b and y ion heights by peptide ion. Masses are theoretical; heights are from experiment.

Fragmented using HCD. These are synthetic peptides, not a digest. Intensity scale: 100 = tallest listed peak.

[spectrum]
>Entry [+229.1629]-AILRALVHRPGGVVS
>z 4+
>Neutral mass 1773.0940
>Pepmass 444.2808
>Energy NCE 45
- 106.0499=100.0 "y1"
- 205.1183=13.0 "y2"
- 301.2073=42.0 "b1"
- 303.1751=1.0 "y9(3+)"
- 342.2419=47.0 "b4(2+)"
- 368.5799=3.0 "b8(3+)"
- 377.7605=11.0 "b5(2+)"
- 414.2914=76.0 "b2"
- 420.6136=13.0 "b9(3+)"
- 434.3025=22.0 "b6(2+)"
- 452.9645=2.0 "b10(3+)"
- 471.9716=25.0 "b11(3+)"
- 483.8367=39.0 "b7(2+)"
- 490.9788=63.0 "b12(3+)"
- 524.0016=4.0 "b13(3+)"
- 527.3754=30.0 "b3"
- 552.3661=65.0 "b8(2+)"
- 630.4167=4.0 "b9(2+)"
- 683.4766=5.0 "b4"
- 707.4539=4.0 "b11(2+)"
- 735.9646=4.0 "b12(2+)"
- 754.5137=3.0 "b5"
- 867.5977=3.0 "b6"
- 966.6661=6.0 "b7"
- 1103.7251=6.0 "b8"

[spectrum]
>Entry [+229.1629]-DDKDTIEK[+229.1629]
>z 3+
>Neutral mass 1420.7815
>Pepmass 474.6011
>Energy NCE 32
- 309.7048=3.0 "y3(2+)"
- 345.1971=5.0 "b1"
- 352.1766=18.0 "b4(2+)"
- 376.2757=42.0 "y1"
- 402.7005=25.0 "b5(2+)"
- 459.2425=7.0 "b6(2+)"
- 460.2241=9.0 "b2"
- 505.3183=100.0 "y2"
- 523.7638=3.0 "b7(2+)"
- 539.3031=1.0 "y7(2+)"
- 588.3190=11.0 "b3"
- 618.4024=23.0 "y3"
- 703.3460=15.0 "b4"
- 719.4501=7.0 "y4"
- 804.3937=5.0 "b5"
- 834.4770=2.0 "y5"

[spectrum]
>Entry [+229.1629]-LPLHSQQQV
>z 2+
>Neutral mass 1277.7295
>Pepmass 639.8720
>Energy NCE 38
- 118.0863=3.0 "y1"
- 246.1448=6.0 "y2"
- 343.2543=69.0 "b1"
- 345.7286=45.0 "b4(2+)"
- 374.2034=3.0 "y3"
- 389.2447=51.0 "b5(2+)"
- 440.3070=14.0 "b2"
- 453.2740=52.0 "b6(2+)"
- 517.3032=70.0 "b7(2+)"
- 553.3911=100.0 "b3"
- 581.3325=19.0 "b8(2+)"
- 690.4500=48.0 "b4"
- 726.3529=6.0 "y6"
- 777.4821=21.0 "b5"
- 905.5406=15.0 "b6"
- 936.4897=4.0 "y8"
- 1033.5992=6.0 "b7"

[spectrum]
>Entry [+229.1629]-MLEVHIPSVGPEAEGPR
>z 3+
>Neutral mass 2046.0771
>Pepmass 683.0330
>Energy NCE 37
- 175.1190=2.0 "y1"
- 272.1717=2.0 "y2"
- 329.1932=17.0 "y3"
- 361.2107=5.0 "b1"
- 378.1878=3.0 "y7(2+)"
- 420.2360=40.0 "b5(2+)"
- 458.2358=2.0 "y4"
- 474.2948=6.0 "b2"
- 476.7780=2.0 "b6(2+)"
- 529.2729=9.0 "y5"
- 548.2751=4.0 "y11(2+)"
- 603.3373=57.0 "b3"
- 658.3155=1.0 "y6"
- 702.4058=100.0 "b4"
- 755.3682=10.0 "y7"
- 812.3897=21.0 "y8"
- 839.4647=21.0 "b5"
- 911.4581=8.0 "y9"
- 952.5488=3.0 "b6"
- 998.4902=11.0 "y10"
- 1095.5430=62.0 "y11"
- 1208.6270=2.0 "y12"

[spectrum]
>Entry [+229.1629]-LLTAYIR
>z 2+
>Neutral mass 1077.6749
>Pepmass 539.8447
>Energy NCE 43
- 175.1190=100.0 "y1"
- 288.2030=8.0 "y2"
- 343.2543=43.0 "b1"
- 451.2664=6.0 "y3"
- 456.3383=26.0 "b2"
- 522.3035=9.0 "y4"
- 557.3860=49.0 "b3"
- 623.3511=12.0 "y5"
- 628.4232=79.0 "b4"
- 736.4352=20.0 "y6"
- 791.4865=26.0 "b5"

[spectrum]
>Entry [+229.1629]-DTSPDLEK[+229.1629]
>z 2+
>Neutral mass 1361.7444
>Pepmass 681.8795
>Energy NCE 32
- 345.1971=53.0 "b1"
- 376.2757=60.0 "y1"
- 415.7447=4.0 "y5(2+)"
- 446.2448=31.0 "b2"
- 505.3183=16.0 "y2"
- 533.2769=51.0 "b3"
- 618.4024=93.0 "y3"
- 733.4293=7.0 "y4"
- 745.3566=100.0 "b5"
- 830.4821=67.0 "y5"
- 858.4406=11.0 "b6"
- 917.5141=33.0 "y6"
- 987.4832=33.0 "b7"
- 1018.5618=41.0 "y7"

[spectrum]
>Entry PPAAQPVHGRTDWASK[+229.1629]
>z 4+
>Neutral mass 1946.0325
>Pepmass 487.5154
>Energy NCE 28
- 232.1575=3.4 "y2(2+)"
- 376.2757=10.3 "y1"
- 399.7165=3.4 "b8(2+)"
- 409.8792=37.9 "b12(3+)"
- 429.5649=17.2 "y9(3+)"
- 463.3078=24.1 "y2"
- 465.2456=37.9 "b5"
- 471.9056=6.9 "b13(3+)"
- 494.9387=10.3 "y11(3+)"
- 495.5846=13.8 "b14(3+)"
- 534.3448=6.9 "y3"
- 561.3039=6.9 "y13(3+)"
- 575.3143=24.1 "y8(2+)"
- 584.9830=13.8 "y14(3+)"
- 614.3151=3.4 "b12(2+)"
- 617.3339=100.0 "y15(3+)"
- 643.8438=82.8 "y9(2+)"
- 661.3668=6.9 "b7"
- 693.3780=6.9 "y10(2+)"
- 707.3547=6.9 "b13(2+)"
- 720.4242=13.8 "y4"
- 741.9044=37.9 "y11(2+)"